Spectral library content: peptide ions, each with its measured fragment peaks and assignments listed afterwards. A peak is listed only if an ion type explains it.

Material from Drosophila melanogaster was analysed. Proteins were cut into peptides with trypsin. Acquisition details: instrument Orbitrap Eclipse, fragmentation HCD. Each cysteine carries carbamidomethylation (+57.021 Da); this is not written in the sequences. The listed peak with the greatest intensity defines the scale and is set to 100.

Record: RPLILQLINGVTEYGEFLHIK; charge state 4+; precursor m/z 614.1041
- 260.197:14 y2
- 271.140:20 internal-NGV
- 397.256:19 y3
- 417.780:16 b7^2
- 480.329:68 b4
- 593.412:28 b5
- 721.470:100 b6
- 806.561:24 a7
- 834.555:69 b7
- 843.471:45 y7
- 1006.533:41 y8
- 1135.573:30 y9
- 1236.623:68 y10
Estimated confidence: confident, 99%